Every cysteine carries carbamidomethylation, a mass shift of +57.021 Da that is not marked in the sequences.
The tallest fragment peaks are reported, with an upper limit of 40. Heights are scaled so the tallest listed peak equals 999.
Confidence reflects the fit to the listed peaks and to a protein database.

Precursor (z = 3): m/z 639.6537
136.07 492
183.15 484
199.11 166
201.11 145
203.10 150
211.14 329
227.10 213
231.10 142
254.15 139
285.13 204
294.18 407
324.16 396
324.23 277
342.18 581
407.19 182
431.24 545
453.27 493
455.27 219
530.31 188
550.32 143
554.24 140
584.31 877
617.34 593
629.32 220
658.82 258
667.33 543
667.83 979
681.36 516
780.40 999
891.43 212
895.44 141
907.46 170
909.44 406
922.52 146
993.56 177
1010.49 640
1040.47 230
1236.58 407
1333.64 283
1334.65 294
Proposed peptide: MPILEPPETEYSVHFK, very strong
Formula: C89H133N19O26S | Mass error: +0.1 ppm | Share of listed intensity explained: 76% | Measured neutral mass: 1915.939 Da
Interpreted peaks:
136.07 492 unassigned
183.15 484 int(PI-CO)
199.11 166 int(EP-CO)
201.11 145 a(2)
203.10 150 int(ET-CO)
211.14 329 int(PI)
227.10 213 int(EP)
231.10 142 int(ET)
254.15 139 unassigned
285.13 204 int(HF)
294.18 407 y(2)
324.16 396 unassigned
324.23 277 int(PIL)
342.18 581 b(3)
407.19 182 unassigned
431.24 545 y(3)
453.27 493 int(PILE)
455.27 219 b(4)
530.31 188 y(4)
550.32 143 int(PILEP)
554.24 140 int(PPETE)
584.31 877 b(5)
617.34 593 y(5)
629.32 220 unassigned
658.82 258 unassigned
667.33 543 y(11)++
667.83 979 unassigned
681.36 516 b(6)
780.40 999 y(6)
891.43 212 y(7)-H2O
895.44 141 unassigned
907.46 170 b(8)
909.44 406 y(7)
922.52 146 unassigned
993.56 177 unassigned
1010.49 640 y(8)
1040.47 230 unassigned
1236.58 407 y(10)
1333.64 283 y(11)
1334.65 294 y(11) iso1

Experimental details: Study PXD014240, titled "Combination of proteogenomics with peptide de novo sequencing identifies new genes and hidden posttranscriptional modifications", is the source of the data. Sample from Sordaria macrospora. Recorded for this sample: strain: R19027 (wild type); genotype: wild type; genome: PRJNA391581; material: mycelium; time: 7 days; medium: BMM liquid medium; method: trypsin digestion, pH 8. Enzyme used for proteolysis: trypsin.